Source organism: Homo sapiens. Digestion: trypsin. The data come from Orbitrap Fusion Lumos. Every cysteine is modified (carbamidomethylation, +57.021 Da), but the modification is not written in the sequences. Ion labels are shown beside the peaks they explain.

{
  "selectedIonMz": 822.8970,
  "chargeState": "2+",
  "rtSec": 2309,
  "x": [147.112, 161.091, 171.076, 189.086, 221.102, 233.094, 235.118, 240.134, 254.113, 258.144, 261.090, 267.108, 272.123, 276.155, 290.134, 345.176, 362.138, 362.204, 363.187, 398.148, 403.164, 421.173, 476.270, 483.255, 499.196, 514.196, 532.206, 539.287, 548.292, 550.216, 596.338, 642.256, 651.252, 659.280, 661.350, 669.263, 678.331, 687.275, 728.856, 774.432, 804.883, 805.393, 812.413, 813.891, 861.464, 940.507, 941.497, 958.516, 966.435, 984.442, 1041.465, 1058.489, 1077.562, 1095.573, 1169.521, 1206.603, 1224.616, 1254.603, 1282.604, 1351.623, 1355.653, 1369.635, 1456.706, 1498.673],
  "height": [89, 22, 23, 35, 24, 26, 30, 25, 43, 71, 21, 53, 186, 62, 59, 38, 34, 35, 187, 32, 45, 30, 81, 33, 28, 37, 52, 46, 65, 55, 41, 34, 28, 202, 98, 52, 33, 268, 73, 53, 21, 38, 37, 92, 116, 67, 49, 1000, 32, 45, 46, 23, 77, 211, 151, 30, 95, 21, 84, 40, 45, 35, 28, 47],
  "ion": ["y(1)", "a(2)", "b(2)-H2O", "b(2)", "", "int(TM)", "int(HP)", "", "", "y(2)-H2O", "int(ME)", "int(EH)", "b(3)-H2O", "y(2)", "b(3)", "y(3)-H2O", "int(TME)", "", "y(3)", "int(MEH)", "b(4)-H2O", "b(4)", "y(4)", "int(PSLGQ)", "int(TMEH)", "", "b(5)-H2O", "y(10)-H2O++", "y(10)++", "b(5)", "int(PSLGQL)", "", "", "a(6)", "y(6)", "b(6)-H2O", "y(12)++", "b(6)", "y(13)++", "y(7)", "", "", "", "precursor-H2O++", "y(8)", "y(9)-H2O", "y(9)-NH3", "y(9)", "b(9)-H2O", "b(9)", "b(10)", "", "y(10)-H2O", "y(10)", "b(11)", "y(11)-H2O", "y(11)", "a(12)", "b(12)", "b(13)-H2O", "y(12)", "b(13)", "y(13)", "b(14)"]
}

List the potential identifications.
STTMEHPSLGQLSEK, very high, 99%

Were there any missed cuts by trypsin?
No missed cleavages.

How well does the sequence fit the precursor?
The m/z should be 822.8985 in theory, so the error is -1.8 ppm.

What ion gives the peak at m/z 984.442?
Peak m/z 984.442 -> b(9): the first 9 residues (STTMEHPSL), charge 1+.

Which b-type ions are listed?
b2, b3, b4, b5, b6, b9, b10, b11, b12, b13 and b14.